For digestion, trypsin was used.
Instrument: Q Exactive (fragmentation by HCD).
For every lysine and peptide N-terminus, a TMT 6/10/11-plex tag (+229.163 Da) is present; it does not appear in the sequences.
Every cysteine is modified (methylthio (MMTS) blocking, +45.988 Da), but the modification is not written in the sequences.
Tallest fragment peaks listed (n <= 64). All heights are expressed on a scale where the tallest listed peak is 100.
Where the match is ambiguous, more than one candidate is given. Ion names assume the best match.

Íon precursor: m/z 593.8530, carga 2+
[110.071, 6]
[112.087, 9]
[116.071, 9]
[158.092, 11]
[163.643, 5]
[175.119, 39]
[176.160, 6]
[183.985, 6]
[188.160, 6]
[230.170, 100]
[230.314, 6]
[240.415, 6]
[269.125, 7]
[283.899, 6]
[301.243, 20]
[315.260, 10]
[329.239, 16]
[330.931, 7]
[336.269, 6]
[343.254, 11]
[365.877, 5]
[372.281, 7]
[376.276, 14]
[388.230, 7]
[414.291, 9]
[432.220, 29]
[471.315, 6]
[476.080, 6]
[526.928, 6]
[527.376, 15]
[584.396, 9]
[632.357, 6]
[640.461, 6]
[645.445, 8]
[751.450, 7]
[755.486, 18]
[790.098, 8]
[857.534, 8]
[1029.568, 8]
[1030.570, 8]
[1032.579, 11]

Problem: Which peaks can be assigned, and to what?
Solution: 112.087 [immonium R-NH3] | 158.092 [y1-NH3] | 175.119 [y1] | 230.170 [cleaved tag] | 315.260 [a1] | 343.254 [b1] | 414.291 [b2] | 432.220 [y3] | 527.376 [b3] | 640.461 [b4] | 755.486 [b5]

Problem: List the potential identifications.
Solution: LAILDQER [98%]

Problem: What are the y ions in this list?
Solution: y1 and y3.

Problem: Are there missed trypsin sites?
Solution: The peptide contains none.